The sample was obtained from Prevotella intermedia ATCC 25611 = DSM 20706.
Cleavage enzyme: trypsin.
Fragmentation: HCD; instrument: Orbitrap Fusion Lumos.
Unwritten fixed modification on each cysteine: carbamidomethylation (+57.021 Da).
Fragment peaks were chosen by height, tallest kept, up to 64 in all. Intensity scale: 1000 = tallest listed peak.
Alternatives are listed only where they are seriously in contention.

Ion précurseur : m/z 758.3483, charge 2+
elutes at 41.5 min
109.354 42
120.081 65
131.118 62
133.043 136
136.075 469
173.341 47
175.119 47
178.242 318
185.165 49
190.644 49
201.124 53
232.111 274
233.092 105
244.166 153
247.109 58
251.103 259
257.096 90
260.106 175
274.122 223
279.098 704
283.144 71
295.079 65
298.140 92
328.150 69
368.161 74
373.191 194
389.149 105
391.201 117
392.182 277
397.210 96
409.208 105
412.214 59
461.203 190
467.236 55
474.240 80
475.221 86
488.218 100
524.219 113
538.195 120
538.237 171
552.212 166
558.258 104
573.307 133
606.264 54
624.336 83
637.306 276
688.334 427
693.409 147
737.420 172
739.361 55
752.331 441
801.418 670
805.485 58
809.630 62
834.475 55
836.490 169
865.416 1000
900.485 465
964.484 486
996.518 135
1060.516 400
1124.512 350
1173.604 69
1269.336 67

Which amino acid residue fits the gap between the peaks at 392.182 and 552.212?
The gap equals 160.030 and corresponds to cysteine (C) with carbamidomethylation, which has a residue mass of 160.031.

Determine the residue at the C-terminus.
K, lysine.

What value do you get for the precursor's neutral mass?
Applying (m/z − 1.00728) × 2 yields 1514.682 Da.

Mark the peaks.
865.416 (y7), 279.098 (b2), 801.418 (y7-CH4SO), 964.484 (y8), 136.075 (imm. Y), 900.485 (y8-CH4SO), 752.331 (y6), 688.334 (y6-CH4SO), 1060.516 (y9-CH4SO), 1124.512 (y9), 392.182 (b3), 637.306 (y5), 232.111 (int CV-CO), 251.103 (a2), 274.122 (int IC), 373.191 (y3-H2O), 260.106 (int CV), 538.237 (y4), 552.212 (b4), 244.166 (y2), 133.043 (imm. C(cam)), 573.307 (y5-CH4SO), 391.201 (y3), 524.219 (a4), 389.149 (int DIC), 488.218 (int DICV), 475.221 (int LDVM[Oxidation]), 474.240 (y4-CH4SO), 368.161 (y6-NH3²⁺), 1173.604 (y10-CH4SO), 295.079 (int M[Oxidation]M[Oxidation]), 247.109 (int VM[Oxidation])

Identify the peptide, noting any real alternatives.
YDICVLDVM[Oxidation]M[Oxidation]PK [0.99]